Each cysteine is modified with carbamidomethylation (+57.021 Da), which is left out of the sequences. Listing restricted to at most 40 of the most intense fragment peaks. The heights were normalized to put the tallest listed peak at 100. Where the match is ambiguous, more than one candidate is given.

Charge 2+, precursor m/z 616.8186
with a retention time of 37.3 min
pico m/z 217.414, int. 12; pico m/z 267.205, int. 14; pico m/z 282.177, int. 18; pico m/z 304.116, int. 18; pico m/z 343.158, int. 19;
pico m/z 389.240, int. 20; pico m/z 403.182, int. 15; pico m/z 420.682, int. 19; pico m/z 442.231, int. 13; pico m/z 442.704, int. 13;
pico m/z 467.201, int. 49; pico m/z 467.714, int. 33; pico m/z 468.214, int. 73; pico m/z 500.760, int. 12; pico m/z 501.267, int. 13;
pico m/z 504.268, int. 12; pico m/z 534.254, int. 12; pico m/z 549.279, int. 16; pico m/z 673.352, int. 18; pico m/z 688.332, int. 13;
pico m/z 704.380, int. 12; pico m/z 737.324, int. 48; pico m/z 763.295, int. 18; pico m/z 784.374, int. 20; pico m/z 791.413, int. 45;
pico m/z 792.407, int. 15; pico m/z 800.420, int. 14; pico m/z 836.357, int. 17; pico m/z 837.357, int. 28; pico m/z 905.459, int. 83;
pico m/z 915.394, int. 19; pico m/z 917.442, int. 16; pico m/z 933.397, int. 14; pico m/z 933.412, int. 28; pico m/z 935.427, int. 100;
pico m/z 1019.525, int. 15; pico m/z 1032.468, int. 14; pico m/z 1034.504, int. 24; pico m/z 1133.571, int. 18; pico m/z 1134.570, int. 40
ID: VDINSSIDLEK
ID confidence: very strong
Mods: none | Molecular formula: C52H89N13O21 | Monoisotopic mass: 1231.6296 Da | Mass error: -5.6 ppm | Bonds covered: 6 of 10 | Protein: Phosphoglycerate kinase (NEF87_004365, A0ABY6HXD5) | Species: Candidatus Lokiarchaeum | Measured neutral mass: 1231.623 Da | Residues whose order the peaks leave open: D2-I3, S6-I7, L9-K11
Marked peaks:
- y3, 389.240
- internal-SSID, 403.182
- b4, 442.231
- y9-NH3^2, 501.267
- y4, 504.268
- y6, 704.380
- y7, 791.413
- y8, 905.459
- y10, 1133.571

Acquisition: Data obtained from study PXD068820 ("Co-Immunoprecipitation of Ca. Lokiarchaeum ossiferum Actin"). Derived from Candidatus Lokiarchaeum ossiferum. Recorded for this sample: material: formaldehyde-crosslinked cell lysate; treatment: anti-Lokiactin antibody pull-down; extract: immunoprecipitation, on-bead digest. Digest: trypsin. The data come from timsTOF HT.